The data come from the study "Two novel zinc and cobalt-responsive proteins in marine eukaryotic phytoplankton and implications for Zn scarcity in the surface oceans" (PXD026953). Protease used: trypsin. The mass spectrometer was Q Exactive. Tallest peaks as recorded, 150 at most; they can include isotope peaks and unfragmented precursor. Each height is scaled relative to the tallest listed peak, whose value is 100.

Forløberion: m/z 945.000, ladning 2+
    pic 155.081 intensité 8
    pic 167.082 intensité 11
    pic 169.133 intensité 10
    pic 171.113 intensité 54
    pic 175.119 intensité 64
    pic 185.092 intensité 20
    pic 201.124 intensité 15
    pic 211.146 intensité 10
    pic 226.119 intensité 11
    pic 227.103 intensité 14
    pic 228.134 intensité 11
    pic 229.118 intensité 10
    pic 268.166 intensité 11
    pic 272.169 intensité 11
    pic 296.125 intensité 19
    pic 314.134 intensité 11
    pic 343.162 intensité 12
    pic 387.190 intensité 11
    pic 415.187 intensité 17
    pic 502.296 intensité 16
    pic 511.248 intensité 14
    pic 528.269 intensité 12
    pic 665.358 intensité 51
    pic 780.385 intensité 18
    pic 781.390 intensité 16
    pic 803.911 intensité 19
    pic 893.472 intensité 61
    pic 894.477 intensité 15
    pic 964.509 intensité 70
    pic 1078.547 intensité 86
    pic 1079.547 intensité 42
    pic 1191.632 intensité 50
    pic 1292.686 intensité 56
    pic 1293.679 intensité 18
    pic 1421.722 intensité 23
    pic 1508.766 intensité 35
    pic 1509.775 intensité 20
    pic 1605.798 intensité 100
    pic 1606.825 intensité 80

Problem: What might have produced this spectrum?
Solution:
- GILPSETLNALDYLVDR (secure)

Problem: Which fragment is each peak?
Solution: 175.119: y1, 502.296: y4, 665.358: y5, 780.385: y6, 893.472: y7, 964.509: y8, 1078.547: y9, 1191.632: y10, 1292.686: y11, 1421.722: y12, 1508.766: y13, 1605.798: y14, 171.113: b2, 167.082: internal PS-H2O, 185.092: internal PS, 201.124: internal LD-CO, 228.134: internal LN, 229.118: internal LD, 296.125: internal PSE-H2O, 314.134: internal PSE, 528.269: internal PSETL, 781.390: y6 iso1, 894.477: y7 iso1, 1079.547: y9 iso1, 1293.679: y11 iso1, 1509.775: y13 iso1

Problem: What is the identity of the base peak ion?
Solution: Identity of m/z 1605.798: y14 - the last 14 residues (PSETLNALDYLVDR), charge 1+.

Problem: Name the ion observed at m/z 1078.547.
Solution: The identity of the m/z 1078.547 peak is y9: the last 9 residues (NALDYLVDR), charge 1+.